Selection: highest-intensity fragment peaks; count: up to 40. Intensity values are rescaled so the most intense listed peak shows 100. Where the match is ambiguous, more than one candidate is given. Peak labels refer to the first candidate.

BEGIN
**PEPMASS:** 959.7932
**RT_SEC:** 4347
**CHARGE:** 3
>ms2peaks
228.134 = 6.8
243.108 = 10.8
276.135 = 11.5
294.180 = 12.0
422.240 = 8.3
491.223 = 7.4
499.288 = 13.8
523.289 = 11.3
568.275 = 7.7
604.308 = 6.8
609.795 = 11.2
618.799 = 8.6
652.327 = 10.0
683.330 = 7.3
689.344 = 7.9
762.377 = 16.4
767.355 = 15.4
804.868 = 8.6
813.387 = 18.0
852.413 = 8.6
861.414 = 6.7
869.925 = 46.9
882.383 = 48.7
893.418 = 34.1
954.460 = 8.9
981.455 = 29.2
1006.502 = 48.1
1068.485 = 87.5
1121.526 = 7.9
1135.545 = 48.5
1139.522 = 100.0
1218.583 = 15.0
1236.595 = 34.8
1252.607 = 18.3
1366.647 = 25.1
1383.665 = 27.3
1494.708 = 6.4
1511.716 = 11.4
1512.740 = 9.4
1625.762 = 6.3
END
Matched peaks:
y10 1139.522
y9 1068.485
y7 882.383
b9 1135.545
b8 1006.502
b14^2 869.925
b10 1236.595
b7 893.418
y8 981.455
b11 1383.665
y12 1366.647
y11 1252.607
b13^2 813.387
b6 762.377
y6 767.355
b10-H2O 1218.583
y2 294.180
internal-FQ 276.135
b12 1511.716
y4 523.289
b10-H2O^2 609.795
internal-QN 243.108
y5 652.327
b13-NH3^2 804.868
b10^2 618.799
y3 422.240
b9^2 568.275
internal-TFQN 491.223
b11-H2O^2 683.330
internal-NL 228.134
b14-NH3^2 861.414
y13 1494.708
b13 1625.762
Suggested sequence: DLYRDVMLETFQNLASVDDETQFK
Assignment confidence: confident
Modifications: none
Elemental formula: C126H193N31O44S
Monoisotopic mass: 2876.3538 Da
Explained intensity: 92%
Bond coverage: 17 of 23
Protein match: Zinc finger protein 555 (ZNF555, Q8NEP9)
Taxon: Homo sapiens
Precursor neutral mass: 2876.358 Da

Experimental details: The sample is from Homo sapiens. Experimental condition: strain: HEK293T; material: cells; genotype: FLAG-KAP1 overexpression. Proteins were subjected to digestion with trypsin. Mass spectrometer: Q Exactive. Fragmentation method: HCD.